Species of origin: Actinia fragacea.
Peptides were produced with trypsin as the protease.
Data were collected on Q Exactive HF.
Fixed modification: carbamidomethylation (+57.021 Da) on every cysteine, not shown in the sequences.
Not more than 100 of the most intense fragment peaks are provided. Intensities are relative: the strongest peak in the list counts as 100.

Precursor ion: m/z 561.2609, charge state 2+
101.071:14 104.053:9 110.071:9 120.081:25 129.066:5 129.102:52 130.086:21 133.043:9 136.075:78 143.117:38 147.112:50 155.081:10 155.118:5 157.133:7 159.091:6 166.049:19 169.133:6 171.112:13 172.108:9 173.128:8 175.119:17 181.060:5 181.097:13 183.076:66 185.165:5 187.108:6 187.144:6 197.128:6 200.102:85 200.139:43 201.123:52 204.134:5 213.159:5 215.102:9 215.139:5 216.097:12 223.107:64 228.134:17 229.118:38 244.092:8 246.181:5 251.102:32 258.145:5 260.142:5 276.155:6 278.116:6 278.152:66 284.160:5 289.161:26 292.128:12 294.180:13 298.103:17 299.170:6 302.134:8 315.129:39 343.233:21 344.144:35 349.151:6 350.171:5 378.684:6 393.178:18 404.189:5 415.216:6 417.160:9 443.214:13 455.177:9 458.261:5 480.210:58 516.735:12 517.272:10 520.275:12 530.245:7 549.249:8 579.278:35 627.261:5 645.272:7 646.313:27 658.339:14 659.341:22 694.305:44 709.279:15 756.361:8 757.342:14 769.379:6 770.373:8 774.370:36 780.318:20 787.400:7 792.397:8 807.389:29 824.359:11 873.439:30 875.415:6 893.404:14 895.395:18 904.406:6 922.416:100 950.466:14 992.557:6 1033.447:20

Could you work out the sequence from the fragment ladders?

Precursor record: m/z 561.2609 | charge 2+ | neutral mass 1120.507 Da.

y series, read from the C-terminus, beginning at water plus a proton (19.018):
y1 147.112: +128.094 = K
y2 278.152: +131.040 = M
y3 393.178: +115.026 = D
y4 480.210: +87.032 = S
y5 579.278: +99.068 = V
y6 694.305: +115.027 = D
y7 807.389: +113.084 = L/I
y8 922.416: +115.027 = D
Between the last y ion and the whole peptide (MH+): 199.10 = a mass that would fit A + Q

b ions, from the N-terminus, starting at a proton (1.007):
b2 200.102: +199.095 = a mass that would fit A + Q
b3 315.129: +115.027 = D

So far the sequence reads [199.095]DLDVSDMK, with masses in place of the unread parts. Mass does not tell L from I, so L stands for either.

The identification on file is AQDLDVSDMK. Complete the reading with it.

199.095 = AQ (calculated 199.096)
Total: 1120.507 Da calculated, 1120.507 Da from the precursor.

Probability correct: 99%
Fragment matches: {"y1": 147.11, "y2": 278.15, "y3": 393.18, "y4": 480.21, "y5": 579.28, "y6": 694.31, "y7": 807.39, "y8": 922.42, "b2": 200.10, "b3": 315.13, "y1-H2O": 129.10, "y1-NH3": 130.09, "y2-H2O": 260.14, "y8-H2O": 904.41, "y9-NH3": 1033.45, "y9-H2O²⁺": 516.74, "b2-NH3": 183.08, "b3-NH3": 298.10, "a2": 172.11, "int DVS": 302.13, "int DLD": 344.14, "int LDVS": 415.22, "int DVSD": 417.16, "int DLDV": 443.21, "Imm-Q": 101.07, "Imm-M": 104.05}